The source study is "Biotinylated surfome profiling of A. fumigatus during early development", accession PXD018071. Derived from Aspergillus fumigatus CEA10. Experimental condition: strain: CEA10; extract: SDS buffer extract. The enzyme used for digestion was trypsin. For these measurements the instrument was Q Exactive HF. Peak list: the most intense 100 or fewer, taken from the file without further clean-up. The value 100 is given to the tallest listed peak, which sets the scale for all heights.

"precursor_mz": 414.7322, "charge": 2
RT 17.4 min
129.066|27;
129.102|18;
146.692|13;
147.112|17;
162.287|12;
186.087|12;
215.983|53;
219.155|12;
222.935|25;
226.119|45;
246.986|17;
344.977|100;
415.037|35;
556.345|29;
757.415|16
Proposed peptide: AGGSPQIAK [0.99]
Share of listed intensity explained: 27%
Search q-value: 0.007
Protein: Uncharacterized protein (KXV57_003889, A0A229WL87)
Neutral mass: 827.450 Da
Stretches of unproven order: P5-A8
Interpreted peaks: 129.066 [b2] | 129.102 [y1-H2O] | 147.112 [y1] | 186.087 [b3] | 556.345 [y5] | 757.415 [y8]